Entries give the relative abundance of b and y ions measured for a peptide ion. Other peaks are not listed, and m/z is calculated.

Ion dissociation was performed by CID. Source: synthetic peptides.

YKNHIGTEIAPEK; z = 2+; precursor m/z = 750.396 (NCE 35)
276.155	2	y2
292.166	9	b2
357.190	3	b6^2
373.208	55	y3
394.213	2	y7^2
406.208	6	b3
422.724	3	y8^2
444.245	26	y4
472.235	11	b8^2
479.266	3	y9^2
543.267	18	b4
547.796	10	y10^2
557.329	30	y5
564.296	10	b10^2
604.817	30	y11^2
656.352	48	b5
677.344	30	b12^2
686.372	100	y6
713.373	13	b6
787.420	7	y7
814.421	47	b7
844.441	99	y8
943.463	37	b8
957.525	42	y9
1056.547	27	b9
1094.584	31	y10
1127.584	95	b10
1208.627	27	y11
1224.637	1	b11
1336.722	1	y12
1353.680	9	b12

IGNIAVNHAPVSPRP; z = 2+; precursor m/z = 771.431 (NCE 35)
272.172	1	y2
285.156	5	b3
362.211	1	y7^2
369.224	7	y3
398.240	2	b4
410.227	1	b8^2
430.741	1	y8^2
456.257	13	y4
469.277	4	b5
487.762	1	y9^2
494.272	1	b10^2
537.296	4	y10^2
555.325	4	y5
568.345	4	b6
572.815	9	y11^2
587.322	1	b12^2
629.357	4	y12^2
652.378	100	y6
682.388	7	b7
686.378	6	y13^2
713.899	22	b14^2
714.889	10	y14^2
723.415	57	y7
819.447	18	b8
860.474	29	y8
890.484	54	b9
974.517	48	y9
987.537	1	b10
1073.585	22	y10
1086.605	11	b11
1144.622	21	y11
1173.637	5	b12
1257.706	1	y12
1270.690	1	b13
1371.749	1	y13
1426.791	1	b14
1428.771	1	y14

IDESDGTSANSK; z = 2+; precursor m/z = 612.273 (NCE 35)
229.118	46	b2
234.145	10	y2
304.156	4	y6^2
348.188	28	y3
358.161	30	b3
390.180	8	y8^2
419.225	12	y4
433.696	4	y9^2
445.193	30	b4
498.217	12	y10^2
506.257	36	y5
555.731	23	y11^2
560.220	32	b5
607.305	21	y6
664.326	84	y7
718.289	16	b7
779.353	67	y8
866.385	100	y9
876.358	14	b9
995.428	53	y10
1077.433	3	b11
1110.455	35	y11

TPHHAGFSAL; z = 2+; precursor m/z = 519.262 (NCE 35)
199.108	3	b2
203.139	5	y2
290.171	3	y3
301.146	1	b6^2
336.167	1	b3
351.682	1	y7^2
374.680	3	b7^2
418.196	14	b8^2
420.212	100	y8^2
437.239	2	y4
453.714	78	b9^2
468.738	7	y9^2
473.226	3	b4
494.261	2	y5
544.263	3	b5
565.298	2	y6
601.284	2	b6
702.357	3	y7
748.353	8	b7
835.385	4	b8
839.416	9	y8
906.422	4	b9
936.469	1	y9

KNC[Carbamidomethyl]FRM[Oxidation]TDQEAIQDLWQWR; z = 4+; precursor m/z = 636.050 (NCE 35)
181.103	1	y2^2
202.092	1	b3^2
236.120	1	b5^3
243.145	2	b2
245.132	3	y3^2
285.132	1	b6^3
338.172	13	y4^2
357.157	4	b8^3
361.198	28	y2
394.714	4	y5^2
403.176	2	b3
427.194	2	b6^2
452.227	7	y6^2
466.536	11	b11^3
477.718	4	b7^2
489.257	35	y3
504.231	18	b12^3
516.257	14	y7^2
535.231	6	b8^2
546.917	20	b13^3
550.244	5	b4
599.261	9	b9^2
608.317	28	y9^2
622.954	33	b15^3
663.782	10	b10^2
664.651	11	y15^3
675.336	81	y4
684.980	12	b16^3
699.300	78	b11^2
706.345	5	b5
713.674	6	y16^3
727.667	41	b17^3
736.868	5	y11^2
755.842	64	b12^2
788.420	15	y5
789.693	43	b18^3
794.381	5	y12^2
805.032	11	y18^3
819.872	15	b13^2
853.381	4	b6
877.385	100	b14^2
903.447	22	y6
918.423	2	y14^2
933.927	69	b15^2
954.428	3	b7
996.473	1	y15^2
1026.967	6	b16^2
1031.506	9	y7
1069.455	1	b8
1090.996	5	b17^2
1144.590	1	y8
1150.023	1	y17^2
1197.514	1	b9
1326.557	1	b10
1397.594	1	b11
1510.678	1	b12

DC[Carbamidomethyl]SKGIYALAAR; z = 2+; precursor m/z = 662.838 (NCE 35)
246.156	2	y2
276.065	4	b2
317.193	5	y3
331.152	1	b6^2
363.097	5	b3
389.235	1	y7^2
412.684	1	b7^2
430.277	6	y4
448.203	1	b8^2
481.793	11	y9^2
491.192	2	b4
501.314	12	y5
525.309	9	y10^2
540.263	1	b10^2
548.213	4	b5
605.324	72	y11^2
664.378	2	y6
777.462	14	y7
824.361	3	b7
834.483	100	y8
895.398	2	b8
962.578	11	y9
1008.482	3	b9
1049.610	13	y10
1079.519	2	b10
1150.556	2	b11
1209.641	1	y11

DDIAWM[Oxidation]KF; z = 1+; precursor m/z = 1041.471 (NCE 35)
294.181	2	y2
344.145	4	b3
415.182	10	b4
441.217	25	y3
601.262	27	b5
627.296	29	y4
698.333	23	y5
748.297	52	b6
811.417	100	y6
876.392	13	b7
926.444	44	y7

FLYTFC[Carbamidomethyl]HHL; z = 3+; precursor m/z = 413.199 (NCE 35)
132.102	1	y1
135.084	1	y2^2
136.078	1	immonium Y
261.160	9	b2
269.161	1	y2
283.629	1	y4^2
357.163	3	y5^2
406.220	1	y3
407.687	1	y6^2
424.223	1	b3
485.218	1	b7^2
489.219	100	y7^2
525.271	1	b4
545.761	11	y8^2
553.747	3	b8^2
566.250	2	y4
672.339	1	b5
713.319	2	y5
814.366	1	y6
969.429	1	b7
977.430	1	y7

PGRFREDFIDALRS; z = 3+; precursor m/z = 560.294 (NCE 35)
188.121	1	y3^2
262.151	1	y2
281.153	1	y5^2
307.680	4	b5^2
311.183	1	b3
337.695	1	y6^2
372.201	5	b6^2
375.235	2	y3
411.229	1	y7^2
429.714	100	b7^2
446.272	27	y4
503.249	21	b8^2
533.264	5	y9^2
559.791	1	b9^2
561.299	1	y5
611.315	1	y10^2
614.352	1	b5
617.304	29	b10^2
652.823	10	b11^2
674.383	6	y6
684.849	4	y11^2
709.365	8	b12^2
743.395	1	b6
787.415	1	b13^2
791.410	1	y13^2
821.452	35	y7
858.422	1	b7
936.479	2	y8
1005.490	1	b8
1065.521	1	y9
1118.574	1	b9
1233.601	1	b10
1304.638	1	b11
1417.722	1	b12

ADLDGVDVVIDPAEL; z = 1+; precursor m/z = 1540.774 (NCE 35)
429.234	1	y4
472.204	1	b5
544.261	3	y5
571.272	5	b6
657.345	3	y6
686.299	6	b7
756.414	13	y7
785.368	31	b8
855.482	5	y8
884.436	66	b9
970.509	5	y9
997.520	57	b10
1069.578	1	y10
1112.547	100	b11
1126.599	8	y11
1209.600	2	b12
1241.626	2	y12
1280.637	21	b13
1354.710	3	y13
1409.679	70	b14
1469.737	1	y14

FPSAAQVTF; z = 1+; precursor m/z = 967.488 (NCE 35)
332.160	1	b3
366.202	1	y3
403.198	3	b4
474.235	9	b5
494.261	4	y4
565.298	2	y5
602.293	40	b6
636.335	1	y6
701.362	100	b7
723.367	3	y7
802.409	42	b8
820.420	9	y8

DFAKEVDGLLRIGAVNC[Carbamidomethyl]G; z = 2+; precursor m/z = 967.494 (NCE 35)
334.140	2	b3
350.113	4	y3
449.181	2	y4
462.235	2	b4
480.258	1	y9^2
488.243	1	b9^2
520.218	2	y5
565.311	1	y11^2
577.240	4	y6
591.277	8	b5
622.824	1	y12^2
622.835	1	b11^2
672.359	2	y13^2
679.377	2	b12^2
690.324	18	y7
690.346	18	b6
707.888	1	b13^2
743.407	2	b14^2
792.941	7	b15^2
800.927	11	y15^2
805.373	52	b7
836.446	9	y16^2
846.425	23	y8
849.962	8	b16^2
862.394	2	b8
909.980	15	y17^2
929.978	12	b17^2
959.509	10	y9
975.478	1	b9
1072.593	4	y10
1088.562	7	b10
1129.615	100	y11
1244.642	44	y12
1244.663	44	b11
1343.710	18	y13
1357.747	16	b12
1414.769	7	b13
1472.753	17	y14
1485.806	6	b14
1584.874	10	b15
1600.848	2	y15
1671.885	1	y16
1698.917	1	b16

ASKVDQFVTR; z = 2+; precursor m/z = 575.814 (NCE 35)
175.119	2	y1
251.137	2	b5^2
276.167	8	y2
287.171	9	b3
315.166	1	b6^2
375.235	9	y3
383.198	1	y6^2
386.240	35	b4
388.701	1	b7^2
488.759	3	b9^2
496.780	67	y8^2
501.267	26	b5
522.303	15	y4
540.296	22	y9^2
629.325	3	b6
650.362	43	y5
765.389	100	y6
776.394	4	b7
864.457	80	y7
875.462	6	b8
976.510	4	b9
992.552	3	y8
1079.584	1	y9

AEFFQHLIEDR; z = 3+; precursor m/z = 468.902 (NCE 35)
175.119	4	y1
201.087	100	b2
210.098	1	y3^2
266.640	1	y4^2
290.146	8	y2
323.182	2	y5^2
348.155	15	b3
380.674	3	b6^2
391.711	15	y6^2
419.188	23	y3
455.741	22	y7^2
495.224	5	b4
529.275	81	y8^2
532.273	15	y4
558.280	2	b9^2
615.793	3	b10^2
623.282	3	b5
645.357	6	y5
760.341	2	b6
782.416	4	y6
873.425	2	b7
910.474	1	y7
986.509	1	b8
1057.542	1	y8